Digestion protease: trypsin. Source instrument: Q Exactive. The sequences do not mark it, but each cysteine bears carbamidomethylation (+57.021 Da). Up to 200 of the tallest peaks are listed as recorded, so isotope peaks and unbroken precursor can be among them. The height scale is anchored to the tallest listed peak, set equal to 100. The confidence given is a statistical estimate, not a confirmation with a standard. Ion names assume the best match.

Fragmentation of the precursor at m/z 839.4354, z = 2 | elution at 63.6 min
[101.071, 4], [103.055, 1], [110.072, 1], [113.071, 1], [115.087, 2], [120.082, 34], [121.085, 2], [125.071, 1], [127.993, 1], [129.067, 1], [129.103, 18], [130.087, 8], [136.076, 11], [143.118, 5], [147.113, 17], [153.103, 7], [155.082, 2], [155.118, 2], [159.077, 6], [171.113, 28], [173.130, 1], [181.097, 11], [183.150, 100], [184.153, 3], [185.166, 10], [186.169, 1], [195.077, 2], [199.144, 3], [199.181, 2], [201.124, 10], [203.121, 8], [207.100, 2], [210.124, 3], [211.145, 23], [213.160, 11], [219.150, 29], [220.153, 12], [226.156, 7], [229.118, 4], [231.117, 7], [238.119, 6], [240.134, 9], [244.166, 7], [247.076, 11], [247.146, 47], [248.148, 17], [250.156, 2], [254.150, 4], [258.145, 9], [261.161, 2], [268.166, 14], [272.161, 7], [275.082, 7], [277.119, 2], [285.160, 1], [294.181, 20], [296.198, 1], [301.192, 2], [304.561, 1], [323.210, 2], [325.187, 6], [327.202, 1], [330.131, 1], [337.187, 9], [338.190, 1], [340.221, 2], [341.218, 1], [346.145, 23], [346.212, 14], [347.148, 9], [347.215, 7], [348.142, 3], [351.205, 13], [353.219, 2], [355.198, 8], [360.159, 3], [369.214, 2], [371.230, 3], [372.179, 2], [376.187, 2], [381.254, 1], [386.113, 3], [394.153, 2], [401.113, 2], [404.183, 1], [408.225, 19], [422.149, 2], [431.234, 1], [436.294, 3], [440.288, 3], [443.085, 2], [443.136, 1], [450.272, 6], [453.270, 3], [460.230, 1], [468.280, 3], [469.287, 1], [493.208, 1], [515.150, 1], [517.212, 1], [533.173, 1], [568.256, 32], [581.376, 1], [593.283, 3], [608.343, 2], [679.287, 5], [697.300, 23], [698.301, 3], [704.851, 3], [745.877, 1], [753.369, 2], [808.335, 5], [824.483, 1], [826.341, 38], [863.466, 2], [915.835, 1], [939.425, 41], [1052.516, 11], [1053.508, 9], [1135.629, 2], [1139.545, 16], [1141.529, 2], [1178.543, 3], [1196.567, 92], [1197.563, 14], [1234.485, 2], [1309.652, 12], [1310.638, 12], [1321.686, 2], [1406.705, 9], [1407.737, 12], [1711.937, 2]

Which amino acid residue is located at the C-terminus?
Lysine, symbol K.

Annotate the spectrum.
imm F = 120.082, imm F 13C = 121.085, y1-H2O+ = 129.103, y1-NH3+ = 130.087, a2+ = 143.118, y1+ = 147.113, b2-H2O+ = 153.103, internal-GT = 159.077, b2+ = 171.113, internal-SL-CO = 173.130, internal-PI-CO = 183.150, internal-PI-CO 13C = 184.153, internal-SL = 201.124, internal-PI = 211.145, internal-IGS-H2O = 240.134, a3+ = 244.166, b3-H2O+ = 254.150, internal-IGS = 258.145, internal-PIG = 268.166, b3+ = 272.161, internal-CGG = 275.082, y2+ = 294.181, a4+ = 341.218, y3+ = 351.205, internal-PIGS = 355.198, b4+ = 369.214, internal-IGSL = 371.230, internal-IEE = 372.179, y4+ = 408.225, internal-CGGF = 422.149, internal-PIGSL = 468.280, internal-PIGSL 13C = 469.287, y5+ = 568.256, b7-H2O+ = 608.343, y6-H2O+ = 679.287, y6+ = 697.300, y6+ 13C = 698.301, y7-H2O+ = 808.335, y7+ = 826.341, y8+ = 939.425, y9+ = 1052.516, y10+ = 1139.545, y11-H2O+ = 1178.543, y11+ = 1196.567, y11+ 13C = 1197.563, y12+ = 1309.652, y13+ = 1406.705

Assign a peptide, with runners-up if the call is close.
IGTPIGSLIEECGGFK
Estimated probability: 99%

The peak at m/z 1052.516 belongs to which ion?
m/z 1052.516: y9+, the last 9 residues (LIEECGGFK), charge 1+.

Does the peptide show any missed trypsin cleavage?
Missed sites: 0.

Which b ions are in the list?
b2, b3 and b4.

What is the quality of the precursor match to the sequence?
The mass error is +7.1 ppm, as the calculated m/z is 839.4295.